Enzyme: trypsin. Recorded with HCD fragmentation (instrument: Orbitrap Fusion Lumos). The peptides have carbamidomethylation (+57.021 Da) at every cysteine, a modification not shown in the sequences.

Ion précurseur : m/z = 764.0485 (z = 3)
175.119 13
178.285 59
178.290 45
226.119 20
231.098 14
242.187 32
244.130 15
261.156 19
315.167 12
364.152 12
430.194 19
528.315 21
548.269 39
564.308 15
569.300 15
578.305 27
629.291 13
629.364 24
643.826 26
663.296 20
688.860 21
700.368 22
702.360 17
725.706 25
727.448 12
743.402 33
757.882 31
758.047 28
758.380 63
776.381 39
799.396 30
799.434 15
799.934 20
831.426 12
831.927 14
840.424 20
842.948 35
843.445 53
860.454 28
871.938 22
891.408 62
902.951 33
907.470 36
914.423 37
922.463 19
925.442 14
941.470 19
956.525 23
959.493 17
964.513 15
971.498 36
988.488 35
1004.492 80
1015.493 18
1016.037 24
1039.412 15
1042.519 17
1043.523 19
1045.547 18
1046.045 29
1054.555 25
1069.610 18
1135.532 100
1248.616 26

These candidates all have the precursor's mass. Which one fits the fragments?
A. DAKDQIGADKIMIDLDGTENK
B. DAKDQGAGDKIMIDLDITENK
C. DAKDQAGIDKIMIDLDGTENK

Option C. Count the b and y ions that match: 21 for A, 5 for B and 23 for C.

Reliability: 99%
Peak annotations:
m/z 231.098: int TE
m/z 242.187: int KI
m/z 244.130: y2-NH3
m/z 261.156: y2
m/z 315.167: b3
m/z 430.194: b4
m/z 548.269: y5
m/z 569.300: b11-H2O++
m/z 578.305: b11++
m/z 629.291: b6
m/z 643.826: b12++
m/z 663.296: y6
m/z 688.860: y12++
m/z 700.368: b13++
m/z 725.706: y20+++
m/z 757.882: b14++
m/z 758.047: p-H2O+++
m/z 758.380: p-H2O+++ 13C
m/z 776.381: y7
m/z 799.396: b8
m/z 831.426: y15++
m/z 831.927: y15++ 13C
m/z 871.938: b16++
m/z 891.408: y8
m/z 914.423: b9
m/z 922.463: y17-NH3++
m/z 988.488: y18++
m/z 1004.492: y9
m/z 1015.493: b19++
m/z 1042.519: b10
m/z 1043.523: y19-H2O++
m/z 1135.532: y10
m/z 1248.616: y11